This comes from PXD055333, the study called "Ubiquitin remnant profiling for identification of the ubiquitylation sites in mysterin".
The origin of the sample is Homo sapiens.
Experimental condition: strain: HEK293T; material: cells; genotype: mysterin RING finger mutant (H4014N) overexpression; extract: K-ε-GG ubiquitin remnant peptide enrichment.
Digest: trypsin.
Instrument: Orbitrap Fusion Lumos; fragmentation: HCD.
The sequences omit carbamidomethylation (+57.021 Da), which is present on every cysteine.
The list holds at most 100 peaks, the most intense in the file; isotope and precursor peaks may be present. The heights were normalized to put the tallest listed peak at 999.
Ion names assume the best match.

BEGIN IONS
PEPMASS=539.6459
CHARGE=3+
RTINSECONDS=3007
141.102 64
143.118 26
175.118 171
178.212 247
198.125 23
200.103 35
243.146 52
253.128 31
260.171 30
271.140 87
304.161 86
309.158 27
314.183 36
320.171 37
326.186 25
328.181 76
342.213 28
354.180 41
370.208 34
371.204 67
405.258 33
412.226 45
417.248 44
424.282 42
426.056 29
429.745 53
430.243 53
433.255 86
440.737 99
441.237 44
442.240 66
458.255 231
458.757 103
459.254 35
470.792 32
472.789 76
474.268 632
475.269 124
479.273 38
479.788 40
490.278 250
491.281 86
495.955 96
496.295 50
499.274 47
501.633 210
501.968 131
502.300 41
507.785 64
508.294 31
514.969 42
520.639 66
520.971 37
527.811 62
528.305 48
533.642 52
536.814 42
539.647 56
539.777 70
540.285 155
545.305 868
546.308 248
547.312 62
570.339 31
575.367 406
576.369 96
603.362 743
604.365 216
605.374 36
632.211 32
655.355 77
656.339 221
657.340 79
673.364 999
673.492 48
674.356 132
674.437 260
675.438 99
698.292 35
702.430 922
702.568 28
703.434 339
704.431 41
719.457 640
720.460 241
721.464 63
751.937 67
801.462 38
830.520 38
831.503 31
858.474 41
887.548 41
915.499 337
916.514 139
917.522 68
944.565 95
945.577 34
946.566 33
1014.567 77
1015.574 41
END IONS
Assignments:
- y1 +R, 175.118
- y2 +E, 304.161
- y3 +L, 417.248
- y4 +G, 474.268
- y5 +A, 545.305
- y6 +Q, 673.364
- y7 +K[GG], 915.499
- y7 2+, 458.255
- y8 +V, 1014.567
- y8 2+, 507.785
- b2 +RY, 320.171
- b3 +I, 433.255
- b4 +G, 490.278
- b5 +I, 603.362
- b6 +V, 702.430
- b7 +K[GG], 944.565
- b7 2+, 472.789
- b8 2+ +Q, 536.814
- y6-H2O, 655.355
- y6-NH3, 656.339
- y6-H2O 2+, 328.181
- y8-NH3 2+, 499.274
- b8-H2O 2+, 527.811
- b8-NH3 2+, 528.305
- a3, 405.258
- a5, 575.367
- a6, 674.437
- p-H2O 3+, 533.642
- p 3+, 539.647
- int. QA, 200.103
- int. VK[GG], 342.213
- int. QAGL, 370.208
- int. K[GG]Q, 371.204
- int. K[GG]QA, 442.240
- y7 2+ 13C, 458.757
- y7 2+ 13C2, 459.254
- y4 13C, 475.269
- b4 13C, 491.281
- y5 13C, 546.308
- y5 13C2, 547.312
- a5 13C, 576.369
- b5 13C, 604.365
- b5 13C2, 605.374
- y6-NH3 13C, 657.340
- a6 13C, 675.438
- b6 13C, 703.434
- y8 13C, 1015.574
Candidate: RYIGIVK[GG]QAGLER
Posterior probability: 99%
Close rivals: nothing close
PTMs: a diglycine remnant of ubiquitin on K7
Theoretical neutral mass: 1615.9158 Da
Mass error: +0.0 ppm
Intensity explained: 69%
Bonds covered: 11 of 12
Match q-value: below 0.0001
Taxon: Homo sapiens
Observed mass: 1615.916 Da
Stretches of unproven order: R1-Y2